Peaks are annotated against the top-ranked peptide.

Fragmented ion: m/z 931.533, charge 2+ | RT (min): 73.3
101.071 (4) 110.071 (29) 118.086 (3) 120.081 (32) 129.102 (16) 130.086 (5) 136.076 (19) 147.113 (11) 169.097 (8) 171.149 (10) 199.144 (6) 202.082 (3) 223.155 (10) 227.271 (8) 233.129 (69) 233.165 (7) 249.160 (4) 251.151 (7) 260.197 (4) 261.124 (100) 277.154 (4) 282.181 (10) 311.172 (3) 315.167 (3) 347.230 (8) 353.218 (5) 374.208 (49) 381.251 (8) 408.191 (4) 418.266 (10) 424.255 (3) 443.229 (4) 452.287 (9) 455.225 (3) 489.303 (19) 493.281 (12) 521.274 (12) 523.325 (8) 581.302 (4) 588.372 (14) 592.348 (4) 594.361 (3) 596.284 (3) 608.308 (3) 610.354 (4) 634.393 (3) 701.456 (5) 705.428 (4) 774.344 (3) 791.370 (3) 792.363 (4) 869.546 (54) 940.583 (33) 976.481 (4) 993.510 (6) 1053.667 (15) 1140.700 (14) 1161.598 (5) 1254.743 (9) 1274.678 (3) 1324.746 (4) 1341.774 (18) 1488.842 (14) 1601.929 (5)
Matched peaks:
  147.113 y1 +K
  260.197 y2 +I
  347.230 y3 +S
  418.266 y4 +A
  489.303 y5 +A
  588.372 y6 +V
  701.456 y7 +I
  869.546 y9 +PA
  940.583 y10 +A
  1053.667 y11 +L
  1140.700 y12 +S
  1254.743 y13 +N
  1341.774 y14 +S
  1488.842 y15 +F
  1601.929 y16 +L
  261.124 b2 +PY
  374.208 b3 +L
  521.274 b4 +F
  608.308 b5 +S
  993.510 b9
  1161.598 b11 +PA
  1274.678 b12 +I
  129.102 y1-18
  130.086 y1-17
  1324.746 y14-17
  791.370 b7-18
  792.363 b7-17
  976.481 b9-17
  233.129 a2
  493.281 a4
  169.097 int AP
  202.082 int SN
  249.160 int YL-28
  277.154 int YL
  282.181 int LAP
  315.167 int NSL
  353.218 int LAPA
  381.251 int PAIV
  452.287 int PAIVA
  523.325 int PAIVAA
  120.081 imm(F)
  136.076 imm(Y)
Rank 1: PYLFSNSLAPAIVAASIK
Confidence: tentative
Also possible: PYLFSNSLAPAIVAASLK, tentative
Observed mass: 1861.051 Da

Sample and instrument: Proteolytic enzyme: trypsin. Tandem mass spectra were obtained by HCD.